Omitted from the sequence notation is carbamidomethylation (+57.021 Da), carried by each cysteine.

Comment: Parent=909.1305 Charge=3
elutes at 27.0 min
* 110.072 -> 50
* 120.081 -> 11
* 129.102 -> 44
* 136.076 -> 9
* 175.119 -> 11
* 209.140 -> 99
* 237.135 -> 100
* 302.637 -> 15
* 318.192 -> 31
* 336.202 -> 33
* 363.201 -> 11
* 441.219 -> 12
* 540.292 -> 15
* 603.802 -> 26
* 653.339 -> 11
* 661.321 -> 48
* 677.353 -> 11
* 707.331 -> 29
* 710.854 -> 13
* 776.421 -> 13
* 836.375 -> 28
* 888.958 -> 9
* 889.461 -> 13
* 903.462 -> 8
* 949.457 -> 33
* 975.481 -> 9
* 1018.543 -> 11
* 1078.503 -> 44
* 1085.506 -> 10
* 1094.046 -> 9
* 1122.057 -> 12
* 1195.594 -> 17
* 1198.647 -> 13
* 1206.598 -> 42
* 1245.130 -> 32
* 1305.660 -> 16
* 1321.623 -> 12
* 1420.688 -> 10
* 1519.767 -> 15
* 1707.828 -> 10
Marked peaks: 110.072 -> imm H; 120.081 -> imm F; 175.119 -> y1; 209.140 -> a2; 237.135 -> b2; 318.192 -> b3-H2O; 336.202 -> b3; 363.201 -> y3; 540.292 -> b5; 603.802 -> b11++; 653.339 -> y11++; 661.321 -> b12++; 677.353 -> b6; 707.331 -> y6; 710.854 -> b13++; 776.421 -> b7; 836.375 -> y7; 888.958 -> b16++; 889.461 -> b16++ isotope; 903.462 -> prec-NH3+++; 949.457 -> y8; 975.481 -> y17++; 1018.543 -> b9; 1078.503 -> y9; 1122.057 -> y20++; 1195.594 -> y21++; 1206.598 -> b11; 1245.130 -> y22++; 1305.660 -> y11; 1321.623 -> b12; 1420.688 -> b13; 1519.767 -> b14; 1707.828 -> y15
Best hit: HVVFGHVLEGMDVVKELESQETSR
Conf.: 0.99
Not ruled out: none found
Elemental formula: C118H189N33O39S
Explained intensity: 88%
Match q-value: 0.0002
Protein's organism: Brachypodium distachyon
Residues the ladder does not order: H1-V2, L8-E9, G10-M11, S19-E21, T22-S23

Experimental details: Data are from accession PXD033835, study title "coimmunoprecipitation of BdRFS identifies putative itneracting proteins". Sample species: Brachypodium distachyon. Conditions of this sample: material: leaf; health: healthy; extract: co-immunoprecipitation eluate, in-gel trypsin digest. The enzyme used for digestion was trypsin. Fragmentation: HCD; instrument: Q Exactive HF.